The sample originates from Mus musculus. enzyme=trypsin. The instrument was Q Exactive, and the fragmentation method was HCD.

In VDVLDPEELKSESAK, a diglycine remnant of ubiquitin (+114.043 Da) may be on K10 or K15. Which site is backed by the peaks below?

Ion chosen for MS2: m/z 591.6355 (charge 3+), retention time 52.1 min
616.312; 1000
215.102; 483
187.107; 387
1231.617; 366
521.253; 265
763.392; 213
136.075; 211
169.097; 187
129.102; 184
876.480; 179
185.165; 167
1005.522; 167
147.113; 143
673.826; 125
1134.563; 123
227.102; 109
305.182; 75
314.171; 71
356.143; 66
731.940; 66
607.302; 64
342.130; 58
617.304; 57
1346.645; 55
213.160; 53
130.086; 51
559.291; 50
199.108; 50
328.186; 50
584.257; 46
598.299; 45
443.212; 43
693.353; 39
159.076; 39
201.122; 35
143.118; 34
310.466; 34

y(1) at 147.113, y(3) at 305.182 and y(5) at 521.253 can be explained by K10 but not by K15. Result: site K10, VDVLDPEELK[+114.0429]SESAK.

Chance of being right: 99%
Fragment assignments:
y(10)(2+): 616.312
b(2): 215.102
a(2): 187.107
y(10): 1231.617
y(5): 521.253
y(6): 763.392
y(1)-H2O: 129.102
y(7): 876.480
internal VL-CO: 185.165
y(8): 1005.522
y(1): 147.113
y(11)(2+): 673.826
y(9): 1134.563
internal PE: 227.102
y(3): 305.182
b(3): 314.171
internal PEE: 356.143
y(10)-H2O(2+): 607.302
internal DPE: 342.130
y(11): 1346.645
internal VL: 213.160
y(1)-NH3: 130.086
internal PE-CO: 199.108
internal DVL: 328.186
internal DVLD: 443.212
internal SA: 159.076
y(2)-NH3: 201.122